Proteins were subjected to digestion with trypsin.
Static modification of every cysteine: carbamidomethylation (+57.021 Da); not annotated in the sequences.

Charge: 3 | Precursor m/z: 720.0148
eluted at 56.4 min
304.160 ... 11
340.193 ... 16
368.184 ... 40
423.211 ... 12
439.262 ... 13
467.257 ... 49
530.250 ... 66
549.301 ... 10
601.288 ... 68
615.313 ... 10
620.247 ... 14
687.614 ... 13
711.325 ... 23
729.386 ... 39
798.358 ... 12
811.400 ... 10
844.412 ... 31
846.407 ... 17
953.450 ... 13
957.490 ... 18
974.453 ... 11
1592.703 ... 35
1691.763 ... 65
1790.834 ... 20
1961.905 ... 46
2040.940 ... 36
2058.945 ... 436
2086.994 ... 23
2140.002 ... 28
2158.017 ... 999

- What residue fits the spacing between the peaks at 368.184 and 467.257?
  The gap comes to 99.073. The residue that fits is valine (V), residue mass 99.068.

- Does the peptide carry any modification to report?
  Yes, this peptide carries deamidation on N8.

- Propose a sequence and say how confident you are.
  VPGNVVEN[Deamidated]FEDIDKAPEER (0.85)

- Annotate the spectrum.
  304.160 y2+; 530.250 y4+; 601.288 y5+; 729.386 y6+; 844.412 y7+; 957.490 y8+; 1592.703 y13+; 1691.763 y14+; 1790.834 y15+; 1961.905 y17+; 2058.945 y18+; 368.184 b4+; 467.257 b5+; 2040.940 y18-H2O+; 549.301 b6-NH3+; 439.262 a5+; 2158.017 p+

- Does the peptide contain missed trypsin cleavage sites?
  The enzyme failed to cut after K14, giving a count of 1.

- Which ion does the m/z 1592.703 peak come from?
  Ion y13+ is the peak at m/z 1592.703: the last 13 residues (ENFEDIDKAPEER), charge 1+.

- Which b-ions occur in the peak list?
  b4 and b5.

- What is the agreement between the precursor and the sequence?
  Against the calculated m/z of 720.0148, the error is 0.0 ppm.